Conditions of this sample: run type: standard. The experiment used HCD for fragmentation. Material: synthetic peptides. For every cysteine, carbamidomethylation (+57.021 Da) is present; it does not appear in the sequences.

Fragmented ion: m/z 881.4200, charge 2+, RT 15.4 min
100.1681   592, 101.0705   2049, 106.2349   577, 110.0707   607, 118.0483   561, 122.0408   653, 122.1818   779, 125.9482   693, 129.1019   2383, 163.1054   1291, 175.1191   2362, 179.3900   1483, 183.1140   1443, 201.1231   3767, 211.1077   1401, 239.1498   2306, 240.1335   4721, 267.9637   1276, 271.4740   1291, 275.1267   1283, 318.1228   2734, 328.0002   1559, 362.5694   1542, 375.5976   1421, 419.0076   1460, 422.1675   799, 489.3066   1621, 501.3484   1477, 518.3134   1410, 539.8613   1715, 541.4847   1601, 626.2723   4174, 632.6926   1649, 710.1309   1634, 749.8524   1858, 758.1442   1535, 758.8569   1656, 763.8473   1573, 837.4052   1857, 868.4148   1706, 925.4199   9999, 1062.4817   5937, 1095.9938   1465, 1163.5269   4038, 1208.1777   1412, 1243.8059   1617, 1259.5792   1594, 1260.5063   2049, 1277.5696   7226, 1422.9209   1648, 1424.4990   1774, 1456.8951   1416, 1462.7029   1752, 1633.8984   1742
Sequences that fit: {"EVQKNTHGLEYQCR": "almost certain"}
Calculated mass: 1760.8264 Da
Intensity explained: 42%
Precursor neutral mass: 1760.825 Da
Peak annotations: y1 +R 175.1191, y4 +YQC 626.2723, y7 +GLE 925.4199, y8 +H 1062.4817, y9 +T 1163.5269, y10 +N 1277.5696, y2-NH3 318.1228, y12-NH3++ 758.8569, b2-H2O 211.1077, a2 201.1231, imm Q 101.0705, imm H 110.0707